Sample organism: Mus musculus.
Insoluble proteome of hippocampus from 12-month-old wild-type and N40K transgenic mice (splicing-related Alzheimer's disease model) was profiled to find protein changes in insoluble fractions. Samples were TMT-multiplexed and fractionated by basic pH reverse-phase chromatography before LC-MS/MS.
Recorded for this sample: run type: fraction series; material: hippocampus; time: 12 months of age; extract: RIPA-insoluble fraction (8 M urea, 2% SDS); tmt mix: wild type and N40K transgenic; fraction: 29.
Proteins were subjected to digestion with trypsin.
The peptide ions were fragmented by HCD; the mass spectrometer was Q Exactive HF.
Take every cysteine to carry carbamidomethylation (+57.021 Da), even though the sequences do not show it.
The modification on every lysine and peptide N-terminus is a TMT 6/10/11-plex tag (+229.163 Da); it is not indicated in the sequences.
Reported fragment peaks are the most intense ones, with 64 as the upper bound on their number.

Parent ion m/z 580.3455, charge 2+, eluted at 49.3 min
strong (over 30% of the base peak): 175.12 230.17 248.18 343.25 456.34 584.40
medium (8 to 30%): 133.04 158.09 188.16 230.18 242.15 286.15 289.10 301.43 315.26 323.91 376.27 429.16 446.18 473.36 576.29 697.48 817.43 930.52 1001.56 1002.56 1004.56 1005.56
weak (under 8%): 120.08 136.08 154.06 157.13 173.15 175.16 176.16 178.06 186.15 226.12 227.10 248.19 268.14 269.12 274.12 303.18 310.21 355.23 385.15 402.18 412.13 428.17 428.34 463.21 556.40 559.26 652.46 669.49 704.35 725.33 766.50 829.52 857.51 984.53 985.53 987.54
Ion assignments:
133.04,imm C(cam)
158.09,y1-NH3
175.12,y1
230.17,tag ion
286.15,y2-NH3
303.18,y2
315.26,a1
343.25,b1
355.23,int. LQL
402.18,int. QLC
428.34,a2
446.18,y3-NH3
456.34,b2
463.21,y3
556.40,a3
559.26,y4-NH3
576.29,y4
584.40,b3
669.49,a4
697.48,b4
704.35,y5
817.43,y6
829.52,a5
857.51,b5
Putative peptide: LLQLCQR, probability 0.50; LLQICQR, probability 0.50
Mass alone cannot separate the I and L versions.